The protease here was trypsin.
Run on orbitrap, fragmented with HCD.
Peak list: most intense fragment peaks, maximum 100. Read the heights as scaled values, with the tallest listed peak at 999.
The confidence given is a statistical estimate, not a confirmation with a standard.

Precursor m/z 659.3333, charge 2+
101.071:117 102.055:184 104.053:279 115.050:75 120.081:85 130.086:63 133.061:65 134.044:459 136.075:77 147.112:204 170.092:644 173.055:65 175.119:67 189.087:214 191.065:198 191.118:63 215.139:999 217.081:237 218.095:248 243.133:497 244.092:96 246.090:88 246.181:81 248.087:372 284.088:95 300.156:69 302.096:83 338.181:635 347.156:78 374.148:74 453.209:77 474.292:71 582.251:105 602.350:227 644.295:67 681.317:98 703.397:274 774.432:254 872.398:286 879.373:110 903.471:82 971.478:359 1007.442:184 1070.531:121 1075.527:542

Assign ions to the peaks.
102.055 -> immonium E, 130.086 -> y1-NH3, 147.112 -> y1, 215.139 -> a2, 243.133 -> b2, 244.092 -> int GAN(+0.98), 246.181 -> y2, 284.088 -> int EGD-H2O, 300.156 -> b3, 302.096 -> int EGD, 474.292 -> y4, 602.350 -> y6, 703.397 -> y7, 774.432 -> y8, 903.471 -> y9, 1075.527 -> y11

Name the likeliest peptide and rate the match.
1. LEGDEATGAN(+0.98)IVK: 0.95